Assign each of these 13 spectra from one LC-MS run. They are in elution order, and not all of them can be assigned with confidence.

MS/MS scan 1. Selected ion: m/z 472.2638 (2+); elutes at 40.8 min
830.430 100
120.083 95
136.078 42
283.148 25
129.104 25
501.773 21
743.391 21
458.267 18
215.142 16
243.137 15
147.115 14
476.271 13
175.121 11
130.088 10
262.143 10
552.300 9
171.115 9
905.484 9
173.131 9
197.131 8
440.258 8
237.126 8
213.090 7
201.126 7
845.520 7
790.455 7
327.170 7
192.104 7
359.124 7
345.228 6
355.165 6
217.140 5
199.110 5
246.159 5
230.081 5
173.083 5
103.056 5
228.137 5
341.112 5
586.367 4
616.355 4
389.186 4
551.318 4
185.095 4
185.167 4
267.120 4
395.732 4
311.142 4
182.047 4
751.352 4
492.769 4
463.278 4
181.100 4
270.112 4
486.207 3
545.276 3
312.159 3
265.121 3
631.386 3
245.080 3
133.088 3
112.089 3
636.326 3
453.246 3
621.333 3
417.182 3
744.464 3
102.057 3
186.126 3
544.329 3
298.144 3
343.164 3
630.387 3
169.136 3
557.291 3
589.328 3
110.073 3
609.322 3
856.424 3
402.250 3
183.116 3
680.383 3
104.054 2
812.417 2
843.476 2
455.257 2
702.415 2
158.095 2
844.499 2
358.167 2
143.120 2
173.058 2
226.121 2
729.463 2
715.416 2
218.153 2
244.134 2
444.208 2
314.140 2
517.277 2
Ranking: {"ISD[-18.0106]GLMVAR": "85%", "none of these": "15%"}
PTMs: dehydration on D3
Ion assignments: [(830.430, "y8"), (743.391, "y7"), (476.271, "y4"), (175.121, "y1"), (173.131, "a2"), (201.126, "b2"), (327.170, "a4"), (345.228, "y3"), (355.165, "b4"), (246.159, "y2"), (112.089, "imm. R-17"), (298.144, "b3"), (183.116, "b2-18"), (104.054, "imm. M"), (812.417, "y8-18"), (158.095, "y1-17")]

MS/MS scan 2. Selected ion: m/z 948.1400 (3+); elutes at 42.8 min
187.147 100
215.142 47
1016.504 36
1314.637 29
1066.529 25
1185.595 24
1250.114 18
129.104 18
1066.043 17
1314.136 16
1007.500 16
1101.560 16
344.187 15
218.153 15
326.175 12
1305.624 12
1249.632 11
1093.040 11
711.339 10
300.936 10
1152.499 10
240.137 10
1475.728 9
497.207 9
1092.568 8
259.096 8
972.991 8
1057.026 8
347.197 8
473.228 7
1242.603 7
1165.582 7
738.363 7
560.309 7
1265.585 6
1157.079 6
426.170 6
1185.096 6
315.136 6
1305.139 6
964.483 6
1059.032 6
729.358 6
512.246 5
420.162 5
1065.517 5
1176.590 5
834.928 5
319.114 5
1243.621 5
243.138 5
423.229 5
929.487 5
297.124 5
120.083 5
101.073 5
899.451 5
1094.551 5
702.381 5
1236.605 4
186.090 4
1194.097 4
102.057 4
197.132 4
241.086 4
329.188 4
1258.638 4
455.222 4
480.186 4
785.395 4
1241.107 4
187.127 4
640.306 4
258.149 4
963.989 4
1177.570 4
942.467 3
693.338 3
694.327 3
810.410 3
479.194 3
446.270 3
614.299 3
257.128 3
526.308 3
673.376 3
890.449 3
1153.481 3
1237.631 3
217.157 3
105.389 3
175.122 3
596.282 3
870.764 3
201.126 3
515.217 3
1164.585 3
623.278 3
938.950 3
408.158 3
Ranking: {"TLEEGQ[-17.0265]AVSFEVEEGNRGPQAANVEKA": "70%", "none of these": "30%"}
Ion assignments: [(187.147, "a2"), (215.142, "b2"), (1016.504, "y19^2+"), (1314.637, "y25^2+"), (1185.595, "y23^2+"), (1250.114, "y24^2+"), (1066.043, "y20^2+"), (1007.500, "y19-18^2+"), (1101.560, "y21^2+"), (344.187, "b3"), (218.153, "y2"), (326.175, "b3-18"), (1305.624, "y25-18^2+"), (1093.040, "y21-17^2+"), (240.137, "internal-EK-18"), (1092.568, "y21-18^2+"), (259.096, "internal-EE"), (972.991, "y18^2+"), (1057.026, "y20-18^2+"), (347.197, "y3"), (473.228, "b4"), (560.309, "y5"), (1157.079, "y22^2+"), (964.483, "y18-17^2+"), (512.246, "b5-18"), (1176.590, "y23-18^2+"), (834.928, "y16^2+"), (243.138, "internal-LE"), (120.083, "imm. F"), (101.073, "imm. Q"), (899.451, "y17^2+"), (702.381, "y7"), (186.090, "internal-AN"), (102.057, "imm. E"), (197.132, "b2-18"), (241.086, "internal-EE-18"), (329.188, "y3-18"), (455.222, "b4-18"), (785.395, "y15^2+"), (1241.107, "y24-18^2+"), (258.149, "internal-EK"), (963.989, "y18-18^2+"), (942.467, "precursor-17^3+"), (694.327, "b7-18"), (446.270, "y4"), (257.128, "internal-AAN"), (890.449, "y17-18^2+"), (1237.631, "y12-17"), (201.126, "y2-17"), (623.278, "b6-18")]

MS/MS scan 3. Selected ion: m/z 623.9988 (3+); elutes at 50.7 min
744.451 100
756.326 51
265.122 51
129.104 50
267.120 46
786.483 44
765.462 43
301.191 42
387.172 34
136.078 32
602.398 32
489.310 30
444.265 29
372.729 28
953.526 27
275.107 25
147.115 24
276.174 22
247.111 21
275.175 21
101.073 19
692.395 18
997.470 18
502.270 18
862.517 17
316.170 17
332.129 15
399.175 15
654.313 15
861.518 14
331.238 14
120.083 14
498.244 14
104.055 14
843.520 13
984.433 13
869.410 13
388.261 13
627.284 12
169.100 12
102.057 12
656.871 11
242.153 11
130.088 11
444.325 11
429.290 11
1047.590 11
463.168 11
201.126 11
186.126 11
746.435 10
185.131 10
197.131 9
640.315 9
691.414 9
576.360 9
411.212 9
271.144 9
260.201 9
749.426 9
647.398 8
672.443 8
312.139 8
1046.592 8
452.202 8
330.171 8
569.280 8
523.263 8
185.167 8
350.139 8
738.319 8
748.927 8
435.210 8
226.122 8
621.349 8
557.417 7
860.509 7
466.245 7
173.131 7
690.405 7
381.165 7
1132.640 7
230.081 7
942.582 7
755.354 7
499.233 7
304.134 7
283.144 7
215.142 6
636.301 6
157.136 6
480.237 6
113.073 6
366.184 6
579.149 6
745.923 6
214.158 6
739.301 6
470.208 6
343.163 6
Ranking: {"AGHTVGMTGDGVNDILALK isolated at M+1": "90%"}
PTMs: none
Ion assignments: [(129.104, "y1-18"), (786.483, "y7"), (147.115, "y1"), (101.073, "a2"), (654.313, "b7"), (331.238, "y3"), (104.055, "imm. M"), (984.433, "b11"), (130.088, "y1-17"), (444.325, "y4"), (260.201, "y2"), (672.443, "y6"), (523.263, "b6"), (557.417, "y5"), (466.245, "b5"), (942.582, "y9"), (755.354, "b8"), (636.301, "b7-18")]

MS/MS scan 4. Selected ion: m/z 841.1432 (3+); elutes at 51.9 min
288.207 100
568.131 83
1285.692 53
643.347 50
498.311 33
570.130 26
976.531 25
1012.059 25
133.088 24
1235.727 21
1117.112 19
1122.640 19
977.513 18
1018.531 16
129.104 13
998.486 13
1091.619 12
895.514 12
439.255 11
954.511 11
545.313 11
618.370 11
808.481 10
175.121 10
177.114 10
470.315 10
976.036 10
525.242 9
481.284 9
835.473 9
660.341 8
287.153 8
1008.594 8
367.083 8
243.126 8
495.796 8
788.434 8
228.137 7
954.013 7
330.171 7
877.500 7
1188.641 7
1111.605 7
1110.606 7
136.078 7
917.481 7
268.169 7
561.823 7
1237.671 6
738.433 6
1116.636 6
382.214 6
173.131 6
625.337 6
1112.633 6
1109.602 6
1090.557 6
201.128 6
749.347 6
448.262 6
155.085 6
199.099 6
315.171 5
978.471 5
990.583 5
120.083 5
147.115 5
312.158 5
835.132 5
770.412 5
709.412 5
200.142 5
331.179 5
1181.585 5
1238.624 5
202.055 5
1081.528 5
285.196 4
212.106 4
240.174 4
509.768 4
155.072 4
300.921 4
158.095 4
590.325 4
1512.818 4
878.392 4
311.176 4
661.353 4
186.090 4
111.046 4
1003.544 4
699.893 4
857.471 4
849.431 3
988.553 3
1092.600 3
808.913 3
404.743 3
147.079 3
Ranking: {"KGVNVPNVSINLPGITEKDAADIR isolated at M+1": "99%"}
PTMs: none
Ion assignments: [(288.207, "y2"), (1285.692, "y12"), (643.347, "y12^2+"), (498.311, "b5"), (1012.059, "y19^2+"), (1235.727, "b12"), (1117.112, "b22^2+"), (1122.640, "b11"), (1018.531, "y9"), (895.514, "b9"), (439.255, "b9-18^2+"), (545.313, "y5"), (618.370, "b12^2+"), (808.481, "b8"), (175.121, "y1"), (470.315, "a5"), (481.284, "b5-17"), (835.473, "precursor-17^3+ isotope"), (660.341, "y6"), (1008.594, "b10"), (495.796, "b10-18^2+"), (788.434, "y7"), (228.137, "internal-IN"), (877.500, "b9-18"), (1188.641, "y11"), (917.481, "y8"), (268.169, "b3-17"), (561.823, "b11^2+"), (382.214, "b4-17"), (173.131, "internal-SI-28"), (625.337, "internal-PNVSIN"), (1109.602, "y21-18^2+"), (201.128, "internal-SI"), (448.262, "b9^2+"), (155.085, "internal-PG"), (315.171, "internal-SIN"), (990.583, "b10-18"), (835.132, "precursor-17^3+"), (709.412, "b7"), (200.142, "internal-IN-28"), (285.196, "b3"), (212.106, "internal-PN"), (509.768, "y9^2+"), (158.095, "y1-17"), (1512.818, "y14"), (311.176, "internal-NVP"), (1003.544, "y19-17^2+"), (699.893, "y13^2+"), (988.553, "b19^2+"), (404.743, "b8^2+")]

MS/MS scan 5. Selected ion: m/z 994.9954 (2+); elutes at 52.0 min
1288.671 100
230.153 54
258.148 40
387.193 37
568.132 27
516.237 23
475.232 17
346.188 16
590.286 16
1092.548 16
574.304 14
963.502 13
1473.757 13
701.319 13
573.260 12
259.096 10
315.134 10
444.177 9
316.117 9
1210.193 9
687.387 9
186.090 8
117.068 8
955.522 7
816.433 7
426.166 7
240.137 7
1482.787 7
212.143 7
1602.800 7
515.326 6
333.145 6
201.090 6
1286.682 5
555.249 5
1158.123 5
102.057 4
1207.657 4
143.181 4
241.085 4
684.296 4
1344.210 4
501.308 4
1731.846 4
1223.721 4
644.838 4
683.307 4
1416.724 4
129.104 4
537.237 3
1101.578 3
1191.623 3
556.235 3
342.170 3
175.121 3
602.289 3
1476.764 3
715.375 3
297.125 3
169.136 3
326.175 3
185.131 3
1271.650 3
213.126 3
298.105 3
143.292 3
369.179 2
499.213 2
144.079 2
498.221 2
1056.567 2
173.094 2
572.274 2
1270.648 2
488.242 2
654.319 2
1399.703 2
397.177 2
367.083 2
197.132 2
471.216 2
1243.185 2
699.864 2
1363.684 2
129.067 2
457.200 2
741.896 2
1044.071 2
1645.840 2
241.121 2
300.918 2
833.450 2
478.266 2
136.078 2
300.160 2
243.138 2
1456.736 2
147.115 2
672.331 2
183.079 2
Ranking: {"[+43.0058]-TLEEGQPVEFEIVEGNR": "70%", "none of these": "30%"}
Ion assignments: [(1288.671, "y11"), (230.153, "a2"), (258.148, "b2"), (387.193, "b3"), (516.237, "b4"), (475.232, "y4"), (346.188, "y3"), (1092.548, "y9"), (574.304, "y5"), (963.502, "y8"), (1473.757, "y13"), (701.319, "b6"), (573.260, "b5"), (259.096, "internal-EE"), (315.134, "internal-EGQ"), (444.177, "internal-EEGQ"), (316.117, "internal-EEG"), (687.387, "y6"), (186.090, "internal-GQ"), (117.068, "a1"), (816.433, "y7"), (240.137, "b2-18"), (1602.800, "y14"), (555.249, "b5-18"), (102.057, "imm. E"), (241.085, "internal-EE-18"), (684.296, "b6-17"), (1731.846, "y15"), (644.838, "y11^2+"), (683.307, "b6-18"), (1416.724, "y12"), (1191.623, "y10"), (175.121, "y1"), (602.289, "internal-PVEFE"), (715.375, "internal-PVEFEI"), (297.125, "internal-EGQ-18"), (169.136, "internal-PV-28"), (326.175, "internal-PVE"), (1271.650, "y11-17"), (298.105, "internal-EEG-18"), (369.179, "b3-18"), (498.221, "b4-18"), (488.242, "a4"), (1399.703, "y12-17"), (197.132, "internal-PV"), (699.864, "y12-18^2+"), (243.138, "internal-LE"), (1456.736, "y13-17")]

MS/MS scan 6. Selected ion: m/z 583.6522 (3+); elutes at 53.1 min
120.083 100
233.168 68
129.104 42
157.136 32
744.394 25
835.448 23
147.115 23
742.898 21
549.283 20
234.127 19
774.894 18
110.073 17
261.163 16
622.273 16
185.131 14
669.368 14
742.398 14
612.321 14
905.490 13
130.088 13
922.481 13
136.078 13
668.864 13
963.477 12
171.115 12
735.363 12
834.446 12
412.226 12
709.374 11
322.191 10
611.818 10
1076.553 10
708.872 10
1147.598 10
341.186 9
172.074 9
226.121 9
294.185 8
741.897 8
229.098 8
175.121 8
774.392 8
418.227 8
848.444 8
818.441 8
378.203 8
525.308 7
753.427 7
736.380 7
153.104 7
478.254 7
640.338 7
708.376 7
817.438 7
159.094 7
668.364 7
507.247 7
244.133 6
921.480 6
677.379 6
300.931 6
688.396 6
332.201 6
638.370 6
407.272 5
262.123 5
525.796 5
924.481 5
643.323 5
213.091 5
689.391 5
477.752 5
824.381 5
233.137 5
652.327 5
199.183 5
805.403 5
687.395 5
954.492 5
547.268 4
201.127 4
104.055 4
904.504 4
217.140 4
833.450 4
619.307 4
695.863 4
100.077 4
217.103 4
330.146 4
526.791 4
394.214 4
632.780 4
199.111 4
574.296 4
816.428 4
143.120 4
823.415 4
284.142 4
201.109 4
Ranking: {"FLPDKAIDLLDESGSK isolated at M+1": "99%"}
PTMs: none
Ion assignments: [(120.083, "imm. F"), (233.168, "a2"), (129.104, "y1-18"), (744.394, "y14^2+"), (147.115, "y1"), (261.163, "b2"), (622.273, "y6"), (130.088, "y1-17"), (963.477, "y9"), (735.363, "y7"), (412.226, "internal-PDKA"), (1076.553, "y10"), (1147.598, "y11"), (341.186, "internal-PDK"), (848.444, "y8"), (378.203, "y4"), (525.308, "internal-PDKAI"), (640.338, "internal-PDKAID"), (507.247, "y5"), (695.863, "y13^2+"), (574.296, "y11^2+")]

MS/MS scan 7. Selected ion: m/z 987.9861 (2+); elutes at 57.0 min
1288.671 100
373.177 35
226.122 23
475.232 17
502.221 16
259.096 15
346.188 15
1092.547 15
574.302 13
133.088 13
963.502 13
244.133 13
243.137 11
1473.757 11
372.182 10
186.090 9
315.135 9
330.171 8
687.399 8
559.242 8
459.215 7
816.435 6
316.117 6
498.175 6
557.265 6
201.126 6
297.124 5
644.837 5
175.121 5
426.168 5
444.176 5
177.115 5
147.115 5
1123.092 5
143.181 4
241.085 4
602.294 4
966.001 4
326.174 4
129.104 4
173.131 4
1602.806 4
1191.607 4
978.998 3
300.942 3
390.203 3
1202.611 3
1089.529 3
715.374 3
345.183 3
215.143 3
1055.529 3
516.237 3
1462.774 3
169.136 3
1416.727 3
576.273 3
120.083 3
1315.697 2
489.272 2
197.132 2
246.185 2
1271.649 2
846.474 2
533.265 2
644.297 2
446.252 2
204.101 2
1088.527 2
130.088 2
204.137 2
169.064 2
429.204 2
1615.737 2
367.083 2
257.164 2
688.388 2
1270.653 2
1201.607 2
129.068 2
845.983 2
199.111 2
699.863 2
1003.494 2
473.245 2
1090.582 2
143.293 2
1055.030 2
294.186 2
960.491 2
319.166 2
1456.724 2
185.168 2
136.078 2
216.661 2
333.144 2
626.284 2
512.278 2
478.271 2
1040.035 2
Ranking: {"[+43.0058]-TLDEGQPVEFEIVEGNR": "85%", "none of these": "15%"}
PTMs: carbamylation on the N-terminus
Ion assignments: [(1288.671, "y11"), (373.177, "b3"), (226.122, "internal-QP"), (475.232, "y4"), (502.221, "b4"), (346.188, "y3"), (1092.547, "y9"), (574.302, "y5"), (963.502, "y8"), (243.137, "internal-EI"), (1473.757, "y13"), (186.090, "internal-GQ"), (315.135, "internal-EGQ"), (559.242, "b5"), (816.435, "y7"), (297.124, "internal-EGQ-18"), (644.837, "y11^2+"), (175.121, "y1"), (602.294, "internal-PVEFE"), (326.174, "internal-PVE"), (1602.806, "y14"), (1191.607, "y10"), (715.374, "internal-PVEFEI"), (345.183, "a3"), (215.143, "internal-EI-28"), (169.136, "internal-PV-28"), (1416.727, "y12"), (120.083, "imm. F"), (197.132, "internal-PV"), (1271.649, "y11-17"), (1270.653, "y11-18"), (699.863, "y12-18^2+"), (473.245, "y8-18^2+"), (1456.724, "y13-17")]

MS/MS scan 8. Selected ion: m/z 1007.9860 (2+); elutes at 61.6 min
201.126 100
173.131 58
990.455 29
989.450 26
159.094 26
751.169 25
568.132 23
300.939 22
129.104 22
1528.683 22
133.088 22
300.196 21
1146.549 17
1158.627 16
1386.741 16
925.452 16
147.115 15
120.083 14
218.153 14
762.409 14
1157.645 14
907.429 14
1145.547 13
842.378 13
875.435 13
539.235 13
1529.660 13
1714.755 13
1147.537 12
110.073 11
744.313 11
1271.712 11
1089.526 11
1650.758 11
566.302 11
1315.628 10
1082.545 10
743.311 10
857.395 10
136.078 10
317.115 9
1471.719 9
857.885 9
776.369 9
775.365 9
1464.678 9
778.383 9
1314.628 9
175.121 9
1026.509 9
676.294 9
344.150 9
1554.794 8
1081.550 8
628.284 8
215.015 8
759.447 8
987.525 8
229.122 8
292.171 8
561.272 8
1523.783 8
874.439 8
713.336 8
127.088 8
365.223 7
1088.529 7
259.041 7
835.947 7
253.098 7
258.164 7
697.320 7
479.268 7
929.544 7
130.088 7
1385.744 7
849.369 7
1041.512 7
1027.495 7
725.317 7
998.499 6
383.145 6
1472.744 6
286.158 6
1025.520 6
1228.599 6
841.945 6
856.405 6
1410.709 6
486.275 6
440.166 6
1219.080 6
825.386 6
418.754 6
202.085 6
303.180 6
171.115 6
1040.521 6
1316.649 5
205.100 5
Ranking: {"TVVWN[+0.9840]GPMGVFEMSNFAK": "90%"}
PTMs: deamidation on N5
Ion assignments: [(201.126, "b2"), (173.131, "a2"), (159.094, "imm. W"), (129.104, "y1-18"), (300.196, "b3"), (147.115, "y1"), (120.083, "imm. F"), (218.153, "y2"), (1650.758, "b15"), (566.302, "y5"), (365.223, "y3"), (479.268, "y4"), (130.088, "y1-17"), (486.275, "b4")]

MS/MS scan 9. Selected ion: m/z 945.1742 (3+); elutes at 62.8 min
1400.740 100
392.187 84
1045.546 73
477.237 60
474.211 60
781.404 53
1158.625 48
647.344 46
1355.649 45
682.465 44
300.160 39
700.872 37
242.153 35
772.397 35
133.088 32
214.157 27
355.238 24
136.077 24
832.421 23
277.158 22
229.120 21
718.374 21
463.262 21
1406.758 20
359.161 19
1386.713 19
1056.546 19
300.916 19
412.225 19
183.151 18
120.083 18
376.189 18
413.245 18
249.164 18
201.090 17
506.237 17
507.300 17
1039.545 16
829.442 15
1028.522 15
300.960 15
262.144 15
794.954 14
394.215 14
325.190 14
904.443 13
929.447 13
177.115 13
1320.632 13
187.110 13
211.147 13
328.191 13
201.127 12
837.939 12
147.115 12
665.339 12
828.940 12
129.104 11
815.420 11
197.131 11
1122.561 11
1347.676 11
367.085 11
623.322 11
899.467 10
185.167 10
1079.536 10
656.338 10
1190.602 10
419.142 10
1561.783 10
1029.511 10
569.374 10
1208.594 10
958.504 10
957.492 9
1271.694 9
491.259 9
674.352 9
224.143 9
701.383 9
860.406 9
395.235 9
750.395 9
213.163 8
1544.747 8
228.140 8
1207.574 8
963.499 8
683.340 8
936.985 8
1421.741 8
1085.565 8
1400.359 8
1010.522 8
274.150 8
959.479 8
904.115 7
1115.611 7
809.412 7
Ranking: {"QLIDETKEVFGSVDILVNNAGITNDK isolated at M+1": "99%"}
PTMs: none
Ion assignments: [(1045.546, "y10"), (477.237, "y4"), (781.404, "b14^2+"), (1158.625, "y11"), (647.344, "y6"), (242.153, "b2"), (772.397, "b14-18^2+"), (214.157, "a2"), (355.238, "b3"), (832.421, "y8"), (718.374, "y7"), (359.161, "y3-17"), (1386.713, "y13"), (1056.546, "b9"), (120.083, "imm. F"), (376.189, "y3"), (1039.545, "b9-17"), (829.442, "b15-17^2+"), (1028.522, "y10-17"), (262.144, "y2"), (929.447, "y9-17"), (328.191, "internal-VDI"), (837.939, "b15^2+"), (147.115, "y1"), (665.339, "b12-18^2+"), (828.940, "b15-18^2+"), (129.104, "y1-18"), (815.420, "y16^2+"), (1347.676, "b12"), (1561.783, "b14"), (958.504, "b8 isotope"), (957.492, "b8"), (1271.694, "y12"), (674.352, "b12^2+"), (224.143, "b2-18"), (1544.747, "b14-17"), (683.340, "b6-17")]

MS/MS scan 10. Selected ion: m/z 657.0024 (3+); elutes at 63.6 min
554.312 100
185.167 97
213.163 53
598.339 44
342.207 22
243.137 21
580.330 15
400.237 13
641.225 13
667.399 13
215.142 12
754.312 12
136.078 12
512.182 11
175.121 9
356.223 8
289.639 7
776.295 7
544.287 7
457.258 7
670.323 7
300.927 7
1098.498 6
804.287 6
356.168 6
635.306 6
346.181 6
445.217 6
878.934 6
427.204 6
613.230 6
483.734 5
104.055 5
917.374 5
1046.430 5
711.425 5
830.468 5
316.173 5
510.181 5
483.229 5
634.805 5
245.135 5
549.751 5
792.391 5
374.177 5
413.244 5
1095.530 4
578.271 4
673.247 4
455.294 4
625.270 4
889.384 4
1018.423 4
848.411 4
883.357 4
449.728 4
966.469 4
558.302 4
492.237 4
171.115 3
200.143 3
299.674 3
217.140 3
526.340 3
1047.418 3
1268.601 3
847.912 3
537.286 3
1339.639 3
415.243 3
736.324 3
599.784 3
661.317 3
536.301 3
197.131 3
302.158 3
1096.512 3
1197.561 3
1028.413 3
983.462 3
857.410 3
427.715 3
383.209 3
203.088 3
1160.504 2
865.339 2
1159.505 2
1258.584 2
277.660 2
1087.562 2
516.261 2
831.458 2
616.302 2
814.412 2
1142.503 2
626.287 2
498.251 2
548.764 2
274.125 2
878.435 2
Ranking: {"VLELMAAVDEYIPTPQR and an aluminium ion in place of three protons (+23.958 Da), position not fixed by the fragments": "90%"}
Ion assignments: [(185.167, "a2"), (213.163, "b2"), (598.339, "y5"), (342.207, "b3"), (580.330, "y5-18"), (400.237, "y3"), (136.078, "imm. Y"), (175.121, "y1"), (356.223, "internal-LEL"), (356.168, "internal-ELM-18"), (445.217, "internal-ELMA"), (104.055, "imm. M"), (711.425, "y6"), (316.173, "internal-LMA"), (374.177, "internal-ELM"), (455.294, "b4"), (966.469, "b9"), (299.674, "y5^2+"), (383.209, "y3-17"), (1258.584, "b11"), (274.125, "internal-MAA")]

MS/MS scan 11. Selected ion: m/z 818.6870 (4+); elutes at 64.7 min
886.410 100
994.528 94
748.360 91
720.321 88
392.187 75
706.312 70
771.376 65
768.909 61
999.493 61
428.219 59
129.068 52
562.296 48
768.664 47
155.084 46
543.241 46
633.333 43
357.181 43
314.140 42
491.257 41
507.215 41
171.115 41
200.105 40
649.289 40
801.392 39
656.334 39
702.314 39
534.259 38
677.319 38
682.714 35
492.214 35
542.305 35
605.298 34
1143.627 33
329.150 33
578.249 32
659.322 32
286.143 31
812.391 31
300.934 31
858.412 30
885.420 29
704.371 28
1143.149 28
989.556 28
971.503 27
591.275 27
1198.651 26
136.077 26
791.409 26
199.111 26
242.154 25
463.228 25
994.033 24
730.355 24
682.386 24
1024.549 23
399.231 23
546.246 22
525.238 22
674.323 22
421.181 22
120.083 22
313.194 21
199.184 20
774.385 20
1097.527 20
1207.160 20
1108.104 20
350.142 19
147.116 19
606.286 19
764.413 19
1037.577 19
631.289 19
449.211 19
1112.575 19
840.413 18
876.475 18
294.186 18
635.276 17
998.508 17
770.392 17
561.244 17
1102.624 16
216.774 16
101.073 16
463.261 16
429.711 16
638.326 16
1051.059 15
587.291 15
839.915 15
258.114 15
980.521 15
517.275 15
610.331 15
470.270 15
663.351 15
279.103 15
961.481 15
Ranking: {"AGAPTDMTIQALLPHLDKGDILIDGGN[+0.9840]TFFK isolated at M+1": "90%"}
PTMs: deamidation on N27
Ion assignments: [(886.410, "y8"), (994.528, "y18^2+"), (771.376, "y7"), (768.909, "y28^4+ isotope"), (999.493, "y9"), (129.068, "b2"), (768.664, "y28^4+"), (314.140, "internal-PTD"), (200.105, "b3"), (542.305, "y4"), (286.143, "internal-GDI"), (858.412, "b9"), (1198.651, "y22-17^2+"), (1024.549, "y28^3+"), (399.231, "internal-GDIL"), (421.181, "internal-GN[+0.9840]TF"), (120.083, "imm. F"), (313.194, "internal-IQA"), (1207.160, "y22^2+"), (147.116, "y1"), (1112.575, "y10"), (840.413, "b9-18"), (876.475, "y24^3+"), (294.186, "y2"), (101.073, "a2"), (1051.059, "y19^2+"), (663.351, "y18^3+")]

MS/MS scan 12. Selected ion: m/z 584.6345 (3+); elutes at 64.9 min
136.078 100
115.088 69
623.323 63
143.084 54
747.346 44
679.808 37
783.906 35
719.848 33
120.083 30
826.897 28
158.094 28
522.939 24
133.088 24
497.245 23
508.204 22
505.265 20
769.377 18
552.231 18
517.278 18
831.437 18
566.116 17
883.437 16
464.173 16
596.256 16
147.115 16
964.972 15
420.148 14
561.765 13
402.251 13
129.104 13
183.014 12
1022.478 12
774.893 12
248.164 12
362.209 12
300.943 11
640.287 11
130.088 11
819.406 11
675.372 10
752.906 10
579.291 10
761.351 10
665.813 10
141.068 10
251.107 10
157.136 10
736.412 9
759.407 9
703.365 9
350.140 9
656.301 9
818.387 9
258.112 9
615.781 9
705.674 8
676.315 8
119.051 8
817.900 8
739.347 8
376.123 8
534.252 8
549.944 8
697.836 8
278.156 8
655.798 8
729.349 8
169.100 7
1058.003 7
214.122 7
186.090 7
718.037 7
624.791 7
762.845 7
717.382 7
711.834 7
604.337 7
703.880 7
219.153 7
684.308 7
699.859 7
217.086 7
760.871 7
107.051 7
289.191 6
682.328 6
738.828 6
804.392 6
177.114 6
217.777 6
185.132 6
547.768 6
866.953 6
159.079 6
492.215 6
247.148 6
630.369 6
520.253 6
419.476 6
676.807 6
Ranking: {"NAPAIIFIDEIDAVGR and a calcium ion in place of two protons (+37.947 Da), position not fixed by the fragments": "40%", "none of these": "60%"}
Ion assignments: [(783.906, "y14^2+"), (120.083, "imm. F"), (158.094, "a2"), (522.939, "y14^3+"), (517.278, "y5"), (402.251, "y4"), (774.893, "y14-18^2+"), (759.407, "y7"), (186.090, "b2"), (699.859, "y12^2+"), (630.369, "y6")]

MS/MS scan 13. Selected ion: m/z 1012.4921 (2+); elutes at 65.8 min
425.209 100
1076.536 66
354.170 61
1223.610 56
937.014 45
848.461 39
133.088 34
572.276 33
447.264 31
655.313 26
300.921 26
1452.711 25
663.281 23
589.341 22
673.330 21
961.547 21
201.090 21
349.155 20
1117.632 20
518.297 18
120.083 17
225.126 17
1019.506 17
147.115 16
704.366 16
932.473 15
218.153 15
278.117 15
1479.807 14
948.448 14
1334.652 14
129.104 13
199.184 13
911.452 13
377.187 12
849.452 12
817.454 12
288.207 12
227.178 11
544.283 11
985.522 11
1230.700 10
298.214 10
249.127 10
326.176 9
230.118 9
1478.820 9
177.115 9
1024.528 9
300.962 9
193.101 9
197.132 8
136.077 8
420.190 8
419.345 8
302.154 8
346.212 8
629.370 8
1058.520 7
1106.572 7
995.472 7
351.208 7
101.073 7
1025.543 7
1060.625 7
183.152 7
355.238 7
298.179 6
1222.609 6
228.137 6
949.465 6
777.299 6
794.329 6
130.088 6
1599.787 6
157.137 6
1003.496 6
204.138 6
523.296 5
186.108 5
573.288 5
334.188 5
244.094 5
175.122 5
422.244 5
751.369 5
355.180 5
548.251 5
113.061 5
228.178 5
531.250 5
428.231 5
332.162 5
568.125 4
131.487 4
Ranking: {"[-18.0106]-ELEAFTQFGSDLDAATQAK": "75%", "none of these": "25%"}
Ion assignments: [(425.209, "b4"), (1076.536, "y11"), (354.170, "b3"), (1223.610, "y12"), (572.276, "b5"), (447.264, "y4"), (655.313, "b6-18"), (1452.711, "y14"), (589.341, "y6"), (673.330, "b6"), (201.090, "internal-EA"), (518.297, "y5"), (120.083, "imm. F"), (225.126, "b2"), (1019.506, "y10"), (147.115, "y1"), (704.366, "y7"), (932.473, "y9"), (218.153, "y2"), (948.448, "b8"), (1334.652, "y13-17"), (129.104, "y1-18"), (377.187, "internal-FTQ"), (817.454, "y8"), (544.283, "a5"), (249.127, "internal-FT"), (326.176, "a3"), (230.118, "internal-TQ"), (197.132, "a2"), (420.190, "internal-QFGS"), (346.212, "y3"), (1058.520, "y11-18"), (101.073, "imm. Q"), (130.088, "y1-17"), (1599.787, "y15"), (1003.496, "precursor-18^2+")]

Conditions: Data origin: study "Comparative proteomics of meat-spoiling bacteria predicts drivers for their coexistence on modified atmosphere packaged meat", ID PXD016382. The digesting enzyme was trypsin. MS instrument: Q Exactive HF-X | fragmentation: HCD.